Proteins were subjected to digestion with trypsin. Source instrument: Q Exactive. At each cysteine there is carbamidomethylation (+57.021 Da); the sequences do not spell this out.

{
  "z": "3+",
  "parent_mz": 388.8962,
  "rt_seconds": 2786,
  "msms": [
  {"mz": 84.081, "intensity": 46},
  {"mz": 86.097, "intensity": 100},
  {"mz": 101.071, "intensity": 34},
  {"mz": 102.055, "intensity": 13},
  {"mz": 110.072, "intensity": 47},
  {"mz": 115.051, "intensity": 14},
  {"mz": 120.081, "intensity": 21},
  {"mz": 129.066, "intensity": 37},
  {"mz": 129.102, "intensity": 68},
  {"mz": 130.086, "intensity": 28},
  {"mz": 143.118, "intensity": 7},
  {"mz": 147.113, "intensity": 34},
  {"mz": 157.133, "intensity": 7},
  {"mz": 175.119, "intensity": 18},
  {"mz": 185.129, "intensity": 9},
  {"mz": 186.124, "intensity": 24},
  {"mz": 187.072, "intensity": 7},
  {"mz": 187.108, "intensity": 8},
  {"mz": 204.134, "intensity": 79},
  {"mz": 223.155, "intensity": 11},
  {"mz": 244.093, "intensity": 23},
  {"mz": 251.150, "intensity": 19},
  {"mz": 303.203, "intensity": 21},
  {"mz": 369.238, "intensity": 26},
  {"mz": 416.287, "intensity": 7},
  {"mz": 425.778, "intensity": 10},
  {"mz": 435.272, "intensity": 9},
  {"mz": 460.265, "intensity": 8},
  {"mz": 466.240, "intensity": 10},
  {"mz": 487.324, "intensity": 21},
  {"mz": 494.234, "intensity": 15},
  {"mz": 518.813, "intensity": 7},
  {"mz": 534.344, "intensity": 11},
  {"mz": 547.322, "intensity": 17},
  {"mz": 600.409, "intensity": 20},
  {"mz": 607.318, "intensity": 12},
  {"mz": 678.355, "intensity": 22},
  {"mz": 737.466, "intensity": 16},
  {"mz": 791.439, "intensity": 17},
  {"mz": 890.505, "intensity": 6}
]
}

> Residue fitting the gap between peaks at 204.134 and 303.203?
That is a gap of 99.069, so it matches valine (V) (residue mass 99.068).

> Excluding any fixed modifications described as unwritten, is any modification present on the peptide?
The answer is no.

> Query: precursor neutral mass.
1163.667 Da, where the mass equals 3 times (m/z − 1.00728).

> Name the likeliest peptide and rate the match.
AGGELHIALVGK (prob. 99%)

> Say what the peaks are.
imm(L/I) at 86.097, y2 at 204.134, y1-H2O at 129.102, imm(H) at 110.072, imm(K-NH3) at 84.081, b2 at 129.066, y1 at 147.113, a2 at 101.071, y1-NH3 at 130.086, y7^2 at 369.238, y2-H2O at 186.124, GGE internal at 244.093, b7 at 678.355, y5 at 487.324, y3 at 303.203, y6 at 600.409, LH internal at 251.150, y11^2 at 547.322, y7 at 737.466, GG internal at 115.051, imm(E) at 102.055, LH-CO internal at 223.155, y8^2 at 425.778, LHIA internal at 435.272, IA internal at 185.129, y2-NH3 at 187.108, GE internal at 187.072, y10^2 at 518.813, y4 at 416.287, IA-CO internal at 157.133